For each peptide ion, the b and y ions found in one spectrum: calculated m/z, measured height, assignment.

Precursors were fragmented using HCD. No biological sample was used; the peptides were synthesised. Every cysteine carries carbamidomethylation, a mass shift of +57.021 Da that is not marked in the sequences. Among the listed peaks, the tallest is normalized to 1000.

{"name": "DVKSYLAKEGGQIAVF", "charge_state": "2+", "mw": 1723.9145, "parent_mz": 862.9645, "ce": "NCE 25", "mz": [166.0863, 215.1026, 265.1547, 336.1918, 343.1976, 430.2296, 449.2758, 577.3344, 593.2930, 638.8303, 691.3774, 695.3723, 706.3770, 730.8908, 755.9169, 777.4141, 780.4250, 805.4510, 820.4199, 905.5091, 948.5149, 1019.5520, 1034.5516, 1091.5731, 1132.6361, 1148.5946, 1276.6532, 1295.6995, 1382.7314, 1389.7373, 1460.7744], "y": [31, 28, 91, 21, 63, 72, 25, 12, 83, 81, 13, 237, 186, 742, 130, 194, 1000, 109, 32, 77, 96, 109, 46, 21, 62, 11, 34, 30, 56, 24, 11], "ion": ["y1", "b2", "y2", "y3", "b3", "b4", "y4", "y5", "b5", "b12++", "y7", "b13++", "b6", "b14++", "y14++", "b7", "b15++", "y15++", "y8", "b8", "y9", "y10", "b9", "b10", "y11", "b11", "b12", "y12", "y13", "b13", "b14"]}

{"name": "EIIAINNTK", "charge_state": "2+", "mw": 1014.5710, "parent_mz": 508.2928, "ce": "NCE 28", "mz": [147.1128, 243.1339, 248.1605, 295.1689, 330.6874, 356.2180, 362.2034, 387.2294, 427.2551, 443.7715, 476.2463, 589.3304, 660.3675, 773.4516, 886.5356], "y": [15, 279, 26, 10, 16, 46, 54, 102, 27, 4, 378, 517, 1000, 669, 7], "ion": ["y1", "b2", "y2", "y5++", "y6++", "b3", "y3", "y7++", "b4", "y8++", "y4", "y5", "y6", "y7", "y8"]}

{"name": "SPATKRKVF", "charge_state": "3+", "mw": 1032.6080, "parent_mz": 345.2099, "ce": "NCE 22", "mz": [166.0863, 185.0921, 256.1292, 265.1547, 385.2376, 389.7503, 425.2689, 434.7718, 473.7953, 549.3508, 677.4457, 778.4934, 849.5305], "y": [38, 72, 6, 7, 9, 84, 965, 47, 1000, 5, 13, 22, 7], "ion": ["y1", "b2", "b3", "y2", "b7++", "y6++", "y7++", "b8++", "y8++", "y4", "y5", "y6", "y7"]}

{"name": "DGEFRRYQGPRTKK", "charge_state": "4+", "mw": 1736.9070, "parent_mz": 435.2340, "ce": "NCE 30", "mz": [147.1128, 173.0557, 275.2078, 302.0983, 315.2083, 343.7190, 381.1881, 454.8936, 479.6126, 488.5761, 531.2745, 555.2598, 629.4093], "y": [216, 37, 12, 54, 37, 12, 34, 31, 174, 49, 1000, 20, 43], "ion": ["y1", "b2", "y2", "b3", "y5++", "y6++", "b6++", "b11+++", "y11+++", "b12+++", "b13+++", "b9++", "y5"]}

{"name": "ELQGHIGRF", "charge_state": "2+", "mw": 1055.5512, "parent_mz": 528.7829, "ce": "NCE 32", "mz": [166.0863, 243.1339, 315.1795, 322.1874, 343.6903, 371.1925, 379.2088, 407.7196, 428.2140, 446.2434, 464.2616, 492.2929, 565.2729, 629.3518, 678.3569, 686.3733, 814.4318, 927.5159], "y": [43, 95, 197, 26, 128, 39, 535, 239, 15, 243, 207, 440, 75, 298, 36, 1000, 561, 16], "ion": ["y1", "b2", "y5++", "y2", "y6++", "b3", "y3", "y7++", "b4", "b8++", "y8++", "y4", "b5", "y5", "b6", "y6", "y7", "y8"]}

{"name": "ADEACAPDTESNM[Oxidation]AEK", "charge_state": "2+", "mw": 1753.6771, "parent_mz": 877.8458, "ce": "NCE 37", "mz": [147.1128, 187.0713, 276.1554, 316.1139, 347.1925, 387.1510, 494.2279, 547.1817, 569.2401, 608.2708, 618.2188, 695.3029, 824.3455, 925.3931, 1040.4200, 1137.4729, 1208.5100, 1368.5406], "y": [68, 801, 67, 1000, 102, 422, 104, 94, 121, 125, 31, 228, 78, 245, 82, 732, 167, 42], "ion": ["y1", "b2", "y2", "b3", "y3", "b4", "y4", "b5", "y10++", "y5", "b6", "y6", "y7", "y8", "y9", "y10", "y11", "y12"]}